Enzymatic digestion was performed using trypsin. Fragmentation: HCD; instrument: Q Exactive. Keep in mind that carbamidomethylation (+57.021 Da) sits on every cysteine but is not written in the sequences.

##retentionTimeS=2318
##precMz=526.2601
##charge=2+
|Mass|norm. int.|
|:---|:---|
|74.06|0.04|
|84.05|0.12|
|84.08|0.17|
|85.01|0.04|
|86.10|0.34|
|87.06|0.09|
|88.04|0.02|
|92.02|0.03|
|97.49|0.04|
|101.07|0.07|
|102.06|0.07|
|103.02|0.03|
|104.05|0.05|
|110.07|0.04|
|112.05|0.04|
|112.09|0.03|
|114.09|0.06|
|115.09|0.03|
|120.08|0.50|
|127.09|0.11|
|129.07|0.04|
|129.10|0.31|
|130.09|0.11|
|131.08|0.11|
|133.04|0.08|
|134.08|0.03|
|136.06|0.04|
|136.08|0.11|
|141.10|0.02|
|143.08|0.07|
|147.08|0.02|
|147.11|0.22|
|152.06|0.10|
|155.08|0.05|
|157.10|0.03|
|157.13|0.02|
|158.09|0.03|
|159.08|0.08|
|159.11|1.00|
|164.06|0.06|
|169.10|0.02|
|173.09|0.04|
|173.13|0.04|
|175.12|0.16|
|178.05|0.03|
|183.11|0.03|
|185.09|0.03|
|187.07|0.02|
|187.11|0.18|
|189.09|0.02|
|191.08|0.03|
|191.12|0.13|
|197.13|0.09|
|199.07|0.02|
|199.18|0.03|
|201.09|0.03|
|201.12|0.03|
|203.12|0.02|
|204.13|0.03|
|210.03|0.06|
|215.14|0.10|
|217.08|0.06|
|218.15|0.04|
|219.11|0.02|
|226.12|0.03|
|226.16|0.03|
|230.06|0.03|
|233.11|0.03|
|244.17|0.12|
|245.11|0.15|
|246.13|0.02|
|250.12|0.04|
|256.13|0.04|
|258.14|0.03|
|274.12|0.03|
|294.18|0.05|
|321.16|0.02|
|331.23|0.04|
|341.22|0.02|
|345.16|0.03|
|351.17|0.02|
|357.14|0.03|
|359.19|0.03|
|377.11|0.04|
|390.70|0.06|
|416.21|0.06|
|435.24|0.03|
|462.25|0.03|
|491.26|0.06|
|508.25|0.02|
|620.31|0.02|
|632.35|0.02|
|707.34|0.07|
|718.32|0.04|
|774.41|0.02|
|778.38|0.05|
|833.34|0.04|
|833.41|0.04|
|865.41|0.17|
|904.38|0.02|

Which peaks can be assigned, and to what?
159.11: a2
86.10: imm. L/I
129.10: y1-H2O
147.11: y1
187.11: b2
84.08: imm. K-NH3
865.41: y8
84.05: imm. E-H2O
130.09: y1-NH3
133.04: imm. C(cam)
707.34: y6
102.06: imm. E
491.26: y4
778.38: y7
377.11: SEC internal
331.23: y3
256.13: b3-H2O
218.15: y2
345.16: CLA internal
201.12: y2-NH3
258.14: VSA internal
620.31: y5
169.10: b2-H2O

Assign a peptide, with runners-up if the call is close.
SVSASECLAK
Confidence in the match: high, 99%

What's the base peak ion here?
The ion at m/z 159.11 is a2, corresponding to the first 2 residues (SV), charge 1+, minus CO.